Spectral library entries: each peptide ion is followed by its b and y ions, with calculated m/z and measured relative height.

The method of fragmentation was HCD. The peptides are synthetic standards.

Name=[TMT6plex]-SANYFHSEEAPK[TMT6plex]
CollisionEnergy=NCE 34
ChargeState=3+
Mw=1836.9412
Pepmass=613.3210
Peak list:
mass=317.202, height=10 b_1
mass=376.276, height=41 y_1
mass=388.239, height=4 b_2
mass=473.328, height=100 y_2
mass=475.240, height=32 b_6++
mass=502.282, height=28 b_3
mass=513.775, height=9 y_7++
mass=518.756, height=23 b_7++
mass=544.366, height=29 y_3
mass=583.277, height=19 b_8++
mass=647.799, height=30 b_9++
mass=665.346, height=57 b_4
mass=673.408, height=20 y_4
mass=683.317, height=16 b_10++
mass=802.451, height=20 y_5
mass=812.414, height=75 b_5
mass=889.483, height=33 y_6
mass=1026.542, height=4 y_7

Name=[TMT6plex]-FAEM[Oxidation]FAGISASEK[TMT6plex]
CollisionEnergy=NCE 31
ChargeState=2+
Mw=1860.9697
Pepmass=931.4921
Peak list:
mass=376.276, height=55 y_1
mass=377.239, height=48 b_1
mass=448.276, height=40 b_2
mass=505.318, height=19 y_2
mass=577.318, height=68 b_3
mass=592.350, height=38 y_3
mass=663.387, height=34 y_4
mass=724.354, height=23 b_4
mass=750.419, height=88 y_5
mass=863.504, height=25 y_6
mass=871.422, height=24 b_5
mass=920.525, height=100 y_7
mass=942.459, height=27 b_6
mass=991.562, height=60 y_8
mass=999.481, height=16 b_7
mass=1112.565, height=23 b_8
mass=1138.631, height=45 y_9
mass=1199.597, height=8 b_9
mass=1270.634, height=6 b_10
mass=1285.666, height=12 y_10
mass=1357.666, height=6 b_11
mass=1414.708, height=8 y_11
mass=1485.746, height=15 y_12
mass=1486.708, height=16 b_12

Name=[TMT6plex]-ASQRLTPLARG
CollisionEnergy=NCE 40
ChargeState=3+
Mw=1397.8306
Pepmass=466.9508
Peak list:
mass=232.140, height=5 y_2
mass=257.161, height=9 y_5++
mass=301.207, height=24 b_1
mass=303.178, height=11 y_3
mass=336.703, height=30 b_4++
mass=388.239, height=28 b_2
mass=393.245, height=9 b_5++
mass=416.262, height=16 y_4
mass=442.277, height=7 y_8++
mass=443.769, height=38 b_6++
mass=513.314, height=100 y_5
mass=516.298, height=20 b_3
mass=548.837, height=24 b_8++
mass=584.356, height=14 b_9++
mass=614.362, height=28 y_6
mass=727.446, height=26 y_7

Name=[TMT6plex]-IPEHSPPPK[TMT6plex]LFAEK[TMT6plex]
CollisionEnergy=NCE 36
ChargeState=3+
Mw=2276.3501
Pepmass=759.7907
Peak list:
mass=343.254, height=69 b_1
mass=353.708, height=3 b_4++
mass=376.276, height=12 y_1
mass=397.224, height=5 b_5++
mass=440.307, height=2 b_2
mass=445.750, height=5 b_6++
mass=505.318, height=5 y_2
mass=569.350, height=14 b_3
mass=576.355, height=8 y_3
mass=597.387, height=1 y_6++
mass=645.913, height=15 y_7++
mass=694.439, height=39 y_8++
mass=706.409, height=17 b_4
mass=721.432, height=5 b_9++
mass=723.424, height=12 y_4
mass=742.966, height=100 y_9++
mass=777.974, height=5 b_10++
mass=786.482, height=21 y_10++
mass=793.441, height=18 b_5
mass=836.508, height=9 y_5
mass=851.508, height=2 b_11++
mass=855.011, height=7 y_11++
mass=887.027, height=1 b_12++
mass=890.493, height=3 b_6
mass=919.532, height=2 y_12++
mass=951.548, height=2 b_13++
mass=968.059, height=36 y_13++
mass=1193.766, height=2 y_6
mass=1290.819, height=13 y_7
mass=1387.871, height=14 y_8
mass=1484.924, height=15 y_9
mass=1571.956, height=2 y_10

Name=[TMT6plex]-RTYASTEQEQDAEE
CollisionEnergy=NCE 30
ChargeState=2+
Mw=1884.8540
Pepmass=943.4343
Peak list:
mass=148.060, height=2 y_1
mass=277.103, height=3 y_2
mass=386.271, height=3 b_1
mass=519.775, height=4 b_7++
mass=583.804, height=4 b_8++
mass=591.226, height=3 y_5
mass=648.325, height=13 b_9++
mass=650.382, height=3 b_3
mass=712.354, height=11 b_10++
mass=721.419, height=3 b_4
mass=769.868, height=100 b_11++
mass=805.386, height=38 b_12++
mass=808.451, height=4 b_5
mass=869.908, height=47 b_13++
mass=1038.542, height=7 b_7
mass=1166.600, height=3 b_8
mass=1295.643, height=3 b_9

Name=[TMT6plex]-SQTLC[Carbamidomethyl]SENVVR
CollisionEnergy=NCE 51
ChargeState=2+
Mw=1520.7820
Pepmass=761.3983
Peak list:
mass=175.119, height=100 y_1
mass=274.187, height=15 y_2
mass=317.202, height=51 b_1
mass=373.256, height=7 y_3
mass=445.261, height=64 b_2
mass=487.299, height=15 y_4
mass=546.308, height=93 b_3
mass=616.341, height=3 y_5
mass=659.393, height=36 b_4
mass=703.373, height=3 y_6
mass=819.423, height=15 b_5
mass=863.404, height=2 y_7
mass=906.455, height=6 b_6
mass=976.488, height=1 y_8
mass=1035.498, height=3 b_7
mass=1149.541, height=1 b_8

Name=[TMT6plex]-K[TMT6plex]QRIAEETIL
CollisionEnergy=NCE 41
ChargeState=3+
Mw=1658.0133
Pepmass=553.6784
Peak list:
mass=132.102, height=41 y_1
mass=245.186, height=9 y_2
mass=294.218, height=5 b_1++
mass=358.247, height=6 b_2++
mass=436.298, height=17 b_3++
mass=492.840, height=5 b_4++
mass=528.358, height=12 b_5++
mass=587.428, height=6 b_1
mass=592.879, height=66 b_6++
mass=657.401, height=100 b_7++
mass=707.925, height=16 b_8++

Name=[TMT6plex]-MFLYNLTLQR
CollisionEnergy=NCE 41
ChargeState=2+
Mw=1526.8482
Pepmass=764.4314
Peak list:
mass=175.119, height=91 y_1
mass=303.178, height=12 y_2
mass=361.211, height=86 b_1
mass=416.262, height=12 y_3
mass=508.279, height=89 b_2
mass=517.309, height=12 y_4
mass=621.363, height=100 b_3
mass=630.393, height=20 y_5
mass=744.436, height=16 y_6
mass=784.427, height=60 b_4
mass=898.469, height=94 b_5
mass=907.500, height=26 y_7
mass=1011.553, height=22 b_6
mass=1020.584, height=20 y_8
mass=1112.601, height=11 b_7
mass=1167.652, height=28 y_9

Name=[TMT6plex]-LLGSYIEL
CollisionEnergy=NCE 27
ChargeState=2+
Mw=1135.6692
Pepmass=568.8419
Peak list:
mass=132.102, height=11 y_1
mass=261.145, height=11 y_2
mass=343.254, height=4 b_1
mass=374.229, height=5 y_3
mass=456.338, height=8 b_2
mass=600.392, height=18 b_4
mass=763.455, height=100 b_5
mass=876.539, height=69 b_6
mass=1005.582, height=22 b_7

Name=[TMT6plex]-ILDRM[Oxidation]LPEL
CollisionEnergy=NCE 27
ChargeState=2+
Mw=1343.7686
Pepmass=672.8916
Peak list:
mass=132.102, height=2 y_1
mass=343.254, height=43 b_1
mass=358.197, height=66 y_3
mass=364.237, height=4 b_4++
mass=437.755, height=15 b_5++
mass=456.338, height=9 b_2
mass=471.281, height=6 y_4
mass=494.297, height=37 b_6++
mass=542.823, height=7 b_7++
mass=571.365, height=62 b_3
mass=607.344, height=100 b_8++
mass=727.466, height=9 b_4
mass=774.418, height=42 y_6
mass=874.502, height=3 b_5
mass=889.445, height=5 y_7
mass=987.586, height=15 b_6
mass=1002.529, height=15 y_8

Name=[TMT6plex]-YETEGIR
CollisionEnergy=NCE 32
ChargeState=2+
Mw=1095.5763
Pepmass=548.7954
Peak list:
mass=175.119, height=86 y_1
mass=345.224, height=85 y_3
mass=393.234, height=22 b_1
mass=474.267, height=5 y_4
mass=522.276, height=32 b_2
mass=575.315, height=31 y_5
mass=623.324, height=20 b_3
mass=704.357, height=18 y_6
mass=752.366, height=70 b_4
mass=809.388, height=100 b_5
mass=922.472, height=37 b_6

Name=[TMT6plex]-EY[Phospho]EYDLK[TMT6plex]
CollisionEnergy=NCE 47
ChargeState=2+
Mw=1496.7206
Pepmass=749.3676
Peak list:
mass=359.213, height=100 b_1
mass=376.276, height=74 y_1
mass=489.360, height=59 y_2
mass=602.242, height=27 b_2
mass=604.387, height=10 y_3
mass=731.285, height=25 b_3
mass=767.450, height=4 y_4
mass=894.348, height=6 b_4
mass=1009.375, height=21 b_5
mass=1122.459, height=2 b_6

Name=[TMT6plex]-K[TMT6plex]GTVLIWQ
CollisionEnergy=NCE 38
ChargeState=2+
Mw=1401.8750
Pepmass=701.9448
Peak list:
mass=147.076, height=11 y_1
mass=333.156, height=13 y_2
mass=422.786, height=47 b_4++
mass=479.328, height=100 b_5++
mass=535.871, height=33 b_6++
mass=587.428, height=3 b_1
mass=628.910, height=2 b_7++
mass=745.497, height=4 b_3
mass=844.566, height=9 b_4
mass=957.650, height=16 b_5
mass=1070.734, height=7 b_6

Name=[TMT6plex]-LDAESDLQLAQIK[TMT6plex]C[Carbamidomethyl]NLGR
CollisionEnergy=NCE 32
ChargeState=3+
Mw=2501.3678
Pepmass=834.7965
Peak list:
mass=458.281, height=50 b_2
mass=658.361, height=25 b_4
mass=821.985, height=100 y_12++
mass=860.420, height=100 b_6
mass=1023.054, height=25 y_16++